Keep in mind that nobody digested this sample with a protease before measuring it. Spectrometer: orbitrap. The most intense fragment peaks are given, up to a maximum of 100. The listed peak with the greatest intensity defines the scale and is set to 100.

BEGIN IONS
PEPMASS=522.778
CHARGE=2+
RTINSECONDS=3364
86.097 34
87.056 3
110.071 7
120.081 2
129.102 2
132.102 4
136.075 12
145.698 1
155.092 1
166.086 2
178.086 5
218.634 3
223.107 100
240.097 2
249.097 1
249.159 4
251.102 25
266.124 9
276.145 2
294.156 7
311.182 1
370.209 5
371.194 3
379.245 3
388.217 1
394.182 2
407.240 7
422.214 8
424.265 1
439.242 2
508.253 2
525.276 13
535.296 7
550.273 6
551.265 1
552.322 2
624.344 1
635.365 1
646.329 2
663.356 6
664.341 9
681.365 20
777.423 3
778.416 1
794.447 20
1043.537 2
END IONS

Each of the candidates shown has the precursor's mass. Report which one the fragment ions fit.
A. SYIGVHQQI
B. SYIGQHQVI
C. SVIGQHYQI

A
Compare the matched b and y ions: 7 for A, 5 for B and 1 for C.

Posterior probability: 0.99
Ions assigned:
y1 132.102
y3 388.217
y4 525.276
y5 624.344
y6 681.365
y7 794.447
b2 251.102
y3-H2O 370.209
y3-NH3 371.194
y4-NH3 508.253
y6-NH3 664.341
y7-NH3 777.423
a2 223.107
internal-HQ 266.124
internal-GVH 294.156
internal-HQQ 394.182
internal-IGVH 407.240
internal-GVHQ 422.214
imm L/I 86.097
imm H 110.071
imm Y 136.075